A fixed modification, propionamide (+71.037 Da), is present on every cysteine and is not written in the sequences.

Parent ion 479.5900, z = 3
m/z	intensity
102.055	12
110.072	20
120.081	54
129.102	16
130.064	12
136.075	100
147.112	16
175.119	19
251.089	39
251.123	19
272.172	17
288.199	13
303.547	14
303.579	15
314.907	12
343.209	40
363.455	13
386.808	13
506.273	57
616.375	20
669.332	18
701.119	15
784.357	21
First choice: QLAGLVADYYAPR (99%)
Molecular formula: C66H101N17O19
Theoretical neutral mass: 1435.7460 Da
Mass error: +1.5 ppm
Matched intensity: 47%
Source protein: Alpha-N-acetylglucosaminidase (NAGLU, G3MXZ7)
Organism: Bos taurus
Neutral mass: 1435.748 Da
Peak identities: 175.119 y1; 272.172 y2; 343.209 y3; 506.273 y4; 669.332 y5; 784.357 y6; 136.075 immonium Y

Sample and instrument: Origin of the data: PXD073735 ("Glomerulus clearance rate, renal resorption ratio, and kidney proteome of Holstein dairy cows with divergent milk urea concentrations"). Sample origin: Bos taurus. Recorded for this sample: strain: German Holstein; material: kidney cortex and medulla; medium: total mixed ration, 15% crude protein. Digest: trypsin. Note that the instrument was Q Exactive HF.